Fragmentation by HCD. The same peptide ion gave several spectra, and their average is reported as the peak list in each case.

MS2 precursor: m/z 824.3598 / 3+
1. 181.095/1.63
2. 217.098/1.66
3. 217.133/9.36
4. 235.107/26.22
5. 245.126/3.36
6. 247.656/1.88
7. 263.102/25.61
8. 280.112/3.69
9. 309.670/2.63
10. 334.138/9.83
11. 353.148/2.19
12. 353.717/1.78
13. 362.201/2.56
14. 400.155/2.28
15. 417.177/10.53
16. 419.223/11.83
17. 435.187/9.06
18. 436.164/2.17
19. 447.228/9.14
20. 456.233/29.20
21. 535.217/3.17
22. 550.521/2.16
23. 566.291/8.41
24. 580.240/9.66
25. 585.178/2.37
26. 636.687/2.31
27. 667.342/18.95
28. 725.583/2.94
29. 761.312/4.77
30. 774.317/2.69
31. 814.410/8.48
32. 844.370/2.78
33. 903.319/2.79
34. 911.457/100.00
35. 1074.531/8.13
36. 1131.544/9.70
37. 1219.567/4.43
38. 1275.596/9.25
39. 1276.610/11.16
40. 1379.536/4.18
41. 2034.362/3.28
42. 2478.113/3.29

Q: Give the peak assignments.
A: 362.201 is y4, 419.223 is y5 +G, 566.291 is y6 +F, 667.342 is y7 +T, 814.410 is y8 +F, 911.457 is y9 +P, 456.233 is y9^2+, 1074.531 is y10 +Y, 1131.544 is y11 +G, 1275.596 is y13 +GS, 263.102 is b2 +DF, 334.138 is b3 +A, 435.187 is b4 +T, 761.312 is b6 +YY, 447.228 is y9-H2O^2+, 417.177 is b4-H2O, 580.240 is b5-H2O, 1379.536 is b12-H2O, 235.107 is a2, 217.133 is internal PF-CO, 245.126 is internal PF, 436.164 is internal C(+57.02)FQ, 1276.610 is y13 isotope

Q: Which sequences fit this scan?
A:
1. DFATYYC(+57.02)FQGSGYPFTFGGGTK	0.99

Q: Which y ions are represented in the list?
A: y4, y5, y6, y7, y8, y9, y10, y11 and y13.

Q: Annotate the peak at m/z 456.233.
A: m/z 456.233 is due to y9^2+, that is, the last 9 residues (PFTFGGGTK), charge 2+.